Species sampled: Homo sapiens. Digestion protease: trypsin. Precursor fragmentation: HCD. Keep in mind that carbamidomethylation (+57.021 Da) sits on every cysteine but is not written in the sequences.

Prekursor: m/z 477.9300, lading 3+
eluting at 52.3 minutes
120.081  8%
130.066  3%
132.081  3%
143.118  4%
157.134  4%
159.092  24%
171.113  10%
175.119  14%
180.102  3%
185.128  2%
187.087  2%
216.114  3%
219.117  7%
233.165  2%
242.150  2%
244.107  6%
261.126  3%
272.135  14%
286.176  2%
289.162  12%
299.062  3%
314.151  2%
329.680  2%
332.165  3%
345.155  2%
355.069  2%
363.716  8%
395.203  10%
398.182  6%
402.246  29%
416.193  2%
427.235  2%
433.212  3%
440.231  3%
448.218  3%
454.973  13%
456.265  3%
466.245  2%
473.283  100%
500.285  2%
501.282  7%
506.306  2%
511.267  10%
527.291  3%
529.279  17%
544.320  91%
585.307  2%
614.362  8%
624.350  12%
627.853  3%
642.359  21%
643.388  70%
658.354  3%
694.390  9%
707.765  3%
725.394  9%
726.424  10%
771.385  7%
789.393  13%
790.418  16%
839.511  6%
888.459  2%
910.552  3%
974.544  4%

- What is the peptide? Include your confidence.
  LGWTALM(ox)VAAINR
Assignment confidence: 0.99

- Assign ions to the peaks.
  a2 at 143.118, int(AL-28) at 157.134, Imm-W at 159.092, b2 at 171.113, y1 at 175.119, int(AL) at 185.128, int(GW-28) at 216.114, int(VAA) at 242.150, int(GW) at 244.107, int(LM(ox)) at 261.126, y2-17 at 272.135, int(TAL) at 286.176, y2 at 289.162, int(ALM(ox)) at 332.165, int(GWT) at 345.155, y3 at 402.246, int(GWTA) at 416.193, int(TALM(ox)) at 433.212, b4-18 at 440.231, y4 at 473.283, a5 at 501.282, b5-18 at 511.267, y5-17 at 527.291, b5 at 529.279, y5 at 544.320, a6 at 614.362, b6-18 at 624.350, b6 at 642.359, y6 at 643.388, b7-64 at 725.394, y7-64 at 726.424, b7-18 at 771.385, b7 at 789.393, y7 at 790.418, y8-64 at 839.511, b8 at 888.459, y9-64 at 910.552, y9 at 974.544

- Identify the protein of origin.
  Mitochondrial disaggregase (CLPB, Q9H078), residues 166 to 178.

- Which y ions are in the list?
  y1, y2, y3, y4, y5, y6, y7 and y9.

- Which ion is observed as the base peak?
  At m/z 473.283: y4, corresponding to the last 4 residues (AINR), charge 1+.

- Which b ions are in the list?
  b2, b5, b6, b7 and b8.